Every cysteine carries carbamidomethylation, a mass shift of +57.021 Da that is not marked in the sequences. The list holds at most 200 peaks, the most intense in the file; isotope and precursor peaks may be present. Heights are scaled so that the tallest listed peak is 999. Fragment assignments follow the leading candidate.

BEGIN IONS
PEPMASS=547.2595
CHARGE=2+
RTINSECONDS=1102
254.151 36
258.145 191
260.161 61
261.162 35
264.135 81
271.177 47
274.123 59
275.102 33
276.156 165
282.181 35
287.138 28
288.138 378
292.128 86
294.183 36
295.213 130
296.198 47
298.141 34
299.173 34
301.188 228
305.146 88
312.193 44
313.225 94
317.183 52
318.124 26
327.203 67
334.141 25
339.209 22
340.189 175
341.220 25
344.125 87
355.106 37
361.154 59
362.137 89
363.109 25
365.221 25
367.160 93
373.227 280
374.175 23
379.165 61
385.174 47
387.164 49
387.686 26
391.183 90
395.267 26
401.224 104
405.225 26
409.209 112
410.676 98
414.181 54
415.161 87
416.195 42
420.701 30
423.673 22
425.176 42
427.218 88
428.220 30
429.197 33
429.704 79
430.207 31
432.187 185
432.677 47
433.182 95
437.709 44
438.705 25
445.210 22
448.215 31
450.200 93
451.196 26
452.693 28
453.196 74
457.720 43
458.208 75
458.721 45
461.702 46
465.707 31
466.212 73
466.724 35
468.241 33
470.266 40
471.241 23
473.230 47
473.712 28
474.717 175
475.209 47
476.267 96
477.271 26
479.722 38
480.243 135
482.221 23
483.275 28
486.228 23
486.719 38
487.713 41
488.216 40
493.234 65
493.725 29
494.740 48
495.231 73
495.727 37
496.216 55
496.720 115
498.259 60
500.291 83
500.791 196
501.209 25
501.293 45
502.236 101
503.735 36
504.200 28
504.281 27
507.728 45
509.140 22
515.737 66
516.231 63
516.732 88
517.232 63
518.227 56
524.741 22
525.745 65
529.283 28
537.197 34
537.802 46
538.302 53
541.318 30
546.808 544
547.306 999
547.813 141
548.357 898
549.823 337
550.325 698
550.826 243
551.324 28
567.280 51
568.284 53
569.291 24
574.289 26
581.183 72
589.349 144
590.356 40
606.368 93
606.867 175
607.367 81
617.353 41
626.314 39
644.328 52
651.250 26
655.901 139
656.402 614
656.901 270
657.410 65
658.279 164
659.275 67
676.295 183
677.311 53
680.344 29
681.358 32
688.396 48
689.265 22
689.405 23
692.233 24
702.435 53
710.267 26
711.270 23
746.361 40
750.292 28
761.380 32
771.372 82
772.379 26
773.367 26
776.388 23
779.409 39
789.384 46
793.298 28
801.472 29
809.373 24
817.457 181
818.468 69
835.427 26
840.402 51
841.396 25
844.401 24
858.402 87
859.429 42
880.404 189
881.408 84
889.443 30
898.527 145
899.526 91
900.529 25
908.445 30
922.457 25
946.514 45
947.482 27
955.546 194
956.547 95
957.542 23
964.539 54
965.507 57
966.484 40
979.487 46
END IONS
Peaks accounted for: 305.15 (y3) | 644.33 (y6) | 292.13 (b2) | 379.17 (b3) | 450.20 (b4) | 676.30 (b6) | 789.38 (b7) | 287.14 (y3-H2O) | 626.31 (y6-H2O) | 274.12 (b2-H2O) | 275.10 (b2-NH3) | 361.15 (b3-H2O) | 362.14 (b3-NH3) | 432.19 (b4-H2O) | 658.28 (b6-H2O) | 771.37 (b7-H2O) | 858.40 (b8-H2O) | 264.14 (a2) | 761.38 (a7) | 772.38 (b7-H2O isotope)
Proposed peptides: {"QYSAPEISAQ": "low, 60%"}

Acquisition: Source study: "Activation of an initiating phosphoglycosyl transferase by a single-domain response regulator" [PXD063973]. The material is from Myxococcus xanthus DK 1622. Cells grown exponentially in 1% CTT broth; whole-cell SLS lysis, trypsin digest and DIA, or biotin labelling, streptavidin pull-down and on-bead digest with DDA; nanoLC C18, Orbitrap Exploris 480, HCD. For digestion, trypsin was used. The spectra come from Orbitrap Exploris 480, and fragmentation was by HCD.